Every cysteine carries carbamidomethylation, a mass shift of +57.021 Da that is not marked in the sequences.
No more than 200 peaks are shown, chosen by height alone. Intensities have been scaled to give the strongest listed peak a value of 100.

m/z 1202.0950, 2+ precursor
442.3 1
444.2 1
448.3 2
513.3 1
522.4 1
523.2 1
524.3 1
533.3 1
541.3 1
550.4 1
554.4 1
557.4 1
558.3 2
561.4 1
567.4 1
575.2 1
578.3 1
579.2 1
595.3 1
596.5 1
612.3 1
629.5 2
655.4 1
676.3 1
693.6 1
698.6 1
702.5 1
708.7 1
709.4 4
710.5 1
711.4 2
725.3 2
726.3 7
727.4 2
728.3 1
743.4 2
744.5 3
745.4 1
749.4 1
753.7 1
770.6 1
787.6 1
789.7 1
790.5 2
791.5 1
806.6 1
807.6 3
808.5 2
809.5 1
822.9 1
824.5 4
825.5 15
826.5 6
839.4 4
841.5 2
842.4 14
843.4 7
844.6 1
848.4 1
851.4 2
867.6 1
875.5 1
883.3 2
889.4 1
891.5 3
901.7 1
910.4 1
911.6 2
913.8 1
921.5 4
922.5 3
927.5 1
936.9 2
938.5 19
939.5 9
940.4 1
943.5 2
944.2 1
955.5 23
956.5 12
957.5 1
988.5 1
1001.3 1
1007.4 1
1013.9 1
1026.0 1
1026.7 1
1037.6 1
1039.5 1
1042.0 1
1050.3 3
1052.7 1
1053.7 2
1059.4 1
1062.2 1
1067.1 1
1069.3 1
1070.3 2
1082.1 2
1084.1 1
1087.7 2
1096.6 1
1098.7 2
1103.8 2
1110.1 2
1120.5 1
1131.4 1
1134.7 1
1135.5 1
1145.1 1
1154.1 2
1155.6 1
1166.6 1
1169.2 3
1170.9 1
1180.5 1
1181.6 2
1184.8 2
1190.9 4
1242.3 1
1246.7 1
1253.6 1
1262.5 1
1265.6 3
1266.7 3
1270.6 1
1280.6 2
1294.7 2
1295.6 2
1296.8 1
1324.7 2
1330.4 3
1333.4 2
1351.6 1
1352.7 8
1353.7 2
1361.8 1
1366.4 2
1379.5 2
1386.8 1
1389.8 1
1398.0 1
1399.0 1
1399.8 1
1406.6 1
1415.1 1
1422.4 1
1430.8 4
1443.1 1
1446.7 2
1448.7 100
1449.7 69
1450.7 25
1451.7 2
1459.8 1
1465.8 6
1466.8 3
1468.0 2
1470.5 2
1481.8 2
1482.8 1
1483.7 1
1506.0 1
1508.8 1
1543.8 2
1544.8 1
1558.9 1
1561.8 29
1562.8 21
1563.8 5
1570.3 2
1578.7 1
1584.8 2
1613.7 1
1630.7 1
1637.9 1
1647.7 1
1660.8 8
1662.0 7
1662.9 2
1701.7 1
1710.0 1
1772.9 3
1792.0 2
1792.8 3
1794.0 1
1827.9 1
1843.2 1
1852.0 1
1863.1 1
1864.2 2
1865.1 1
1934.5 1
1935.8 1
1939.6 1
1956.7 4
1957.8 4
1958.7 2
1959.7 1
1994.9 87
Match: NANVAAAMVLPGCQDTGTAIIMGK
How sure: 90%
Chemical formula: C100H171N29O33S3 | Matched intensity: 49% | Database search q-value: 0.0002 | Precursor neutral mass: 2402.175 Da
Matched peaks: 725.3 b8-H2O, 726.3 b8-NH3, 727.4 b8-NH3 13C, 743.4 b8, 824.5 b9-H2O, 825.5 b9-NH3, 826.5 b9-NH3 13C, 842.4 b9, 843.4 b9 13C, 891.5 y9, 938.5 b10-NH3, 939.5 b10-NH3 13C, 955.5 b10, 956.5 b10 13C, 1294.7 y12, 1295.6 y12 13C, 1430.8 y14-H2O, 1448.7 y14, 1449.7 y14 13C, 1543.8 y15-H2O, 1561.8 y15, 1562.8 y15 13C, 1660.8 y16, 1662.0 y16 13C

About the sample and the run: The sample was obtained from Magallana gigas. Sample details: material: gill mitochondria; extract: phosphoprotein-enriched mitochondrial proteins. Peptides were produced with trypsin as the protease. The fragments were produced by CID. The fragment scans are low resolution (about ±0.5 m/z).